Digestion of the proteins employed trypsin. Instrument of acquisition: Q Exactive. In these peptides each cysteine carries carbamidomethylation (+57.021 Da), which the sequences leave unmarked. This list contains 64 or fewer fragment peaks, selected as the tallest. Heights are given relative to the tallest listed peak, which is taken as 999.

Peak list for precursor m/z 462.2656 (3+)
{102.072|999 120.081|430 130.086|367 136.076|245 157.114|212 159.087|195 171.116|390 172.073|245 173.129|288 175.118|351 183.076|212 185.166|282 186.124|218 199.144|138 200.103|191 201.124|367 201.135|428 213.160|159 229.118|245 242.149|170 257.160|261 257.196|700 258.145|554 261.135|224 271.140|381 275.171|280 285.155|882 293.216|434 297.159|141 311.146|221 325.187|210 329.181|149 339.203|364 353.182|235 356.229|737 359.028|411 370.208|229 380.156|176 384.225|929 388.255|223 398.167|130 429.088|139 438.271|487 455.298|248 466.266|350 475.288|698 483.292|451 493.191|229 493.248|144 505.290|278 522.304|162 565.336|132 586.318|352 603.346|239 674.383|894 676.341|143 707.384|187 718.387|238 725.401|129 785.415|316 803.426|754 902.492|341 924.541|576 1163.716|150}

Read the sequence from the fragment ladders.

Neutral precursor mass: 1383.775 Da, from m/z 462.2656 at charge 3+.

Series: y; read from: C-terminus; start: water plus a proton (19.018):
y2 275.171: +256.153 = perhaps K + Q (order unknown)
y3 388.255: +113.084 = L/I
y4 475.288: +87.033 = S
y5 603.346: +128.058 = Q
y6 674.383: +71.037 = A
y7 803.426: +129.043 = E
y8 902.492: +99.066 = V
From the final y ion to the full peptide (MH+): 482.29 = a gap, left open

Take a proton (1.007) as the start and read the b series from the N-terminus:
b2 171.116: +170.109 = perhaps A + V, or G + L/I (order unknown)
b3 285.155: +114.039 = N
b4 384.225: +99.070 = V
b5 483.292: +99.067 = V

These steps get as far as {170.109}NVVVEAQSL{256.153}, leaving the gaps open. L = Leu or Ile.

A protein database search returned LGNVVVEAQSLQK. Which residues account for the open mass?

LG weighs 170.106, for the gap of 170.109.
QK weighs 256.154, for the gap of 256.153.
The peptide's calculated mass is 1383.772 Da.

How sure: firm
Explained peaks: {"130.086": "y1-NH3", "171.116": "b2", "257.160": "a3", "258.145": "y2-NH3", "271.140": "int. GNV", "275.171": "y2", "285.155": "b3", "329.181": "y6-NH3 2+", "356.229": "a4", "370.208": "int. GNVV", "384.225": "b4", "388.255": "y3", "455.298": "a5", "466.266": "b5-NH3", "475.288": "y4", "483.292": "b5", "565.336": "b6-NH3", "586.318": "y5-NH3", "603.346": "y5", "674.383": "y6", "785.415": "y7-H2O", "803.426": "y7", "902.492": "y8"}